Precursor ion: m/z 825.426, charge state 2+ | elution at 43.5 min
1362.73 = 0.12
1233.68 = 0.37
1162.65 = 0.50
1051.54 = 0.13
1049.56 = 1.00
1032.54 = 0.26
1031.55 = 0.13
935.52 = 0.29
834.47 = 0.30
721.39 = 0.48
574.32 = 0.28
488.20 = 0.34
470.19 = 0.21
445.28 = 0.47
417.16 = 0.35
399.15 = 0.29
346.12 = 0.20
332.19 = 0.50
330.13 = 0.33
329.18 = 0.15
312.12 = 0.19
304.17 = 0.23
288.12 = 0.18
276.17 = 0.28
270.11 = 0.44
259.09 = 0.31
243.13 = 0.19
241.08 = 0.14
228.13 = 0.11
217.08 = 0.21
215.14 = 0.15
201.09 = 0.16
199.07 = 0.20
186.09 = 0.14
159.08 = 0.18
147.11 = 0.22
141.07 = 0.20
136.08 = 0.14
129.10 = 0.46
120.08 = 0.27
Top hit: ASEEAINTLFELGQK
Reliability: 99%
Other candidates: -
Formula: C72H116N18O26
Theoretical neutral mass: 1648.8308 Da
Matched intensity: 93%
Backbone bonds with an ion: 12 of 14
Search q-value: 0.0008
Protein: 5,10-methenyltetrahydromethanopterin hydrogenase (hmd, Q50758)
Position in protein: 221-235
Fragment assignments:
- Imm-F, 120.08
- y1-H2O, 129.10
- b2-H2O, 141.07
- y1, 147.11
- b2, 159.08
- GQ internal, 186.09
- SE-H2O internal, 199.07
- EA internal, 201.09
- TL internal, 215.14
- SE internal, 217.08
- IN internal, 228.13
- EE-H2O internal, 241.08
- EL internal, 243.13
- EE internal, 259.09
- b3-H2O, 270.11
- b3, 288.12
- EEA-H2O internal, 312.12
- INT internal, 329.18
- EEA internal, 330.13
- y3, 332.19
- SEE internal, 346.12
- b4-H2O, 399.15
- b4, 417.16
- y4, 445.28
- b5-H2O, 470.19
- b5, 488.20
- y5, 574.32
- y6, 721.39
- y7, 834.47
- y8, 935.52
- y9-H2O, 1031.55
- y9-NH3, 1032.54
- y9, 1049.56
- y10, 1162.65
- y11, 1233.68
- y12, 1362.73

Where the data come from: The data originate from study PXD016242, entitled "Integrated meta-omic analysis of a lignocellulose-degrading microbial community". Experimental condition: organism: SEM1b microbial consortium (Ruminiclostridium thermocellum, Coprothermobacter proteolyticus, Methanothermobacter thermautotrophicus and others); material: cells from culture; medium: spruce cellulose medium; time: 38 h. The peptides result from digestion with trypsin. For these measurements the instrument was Q Exactive and fragmentation was done by HCD.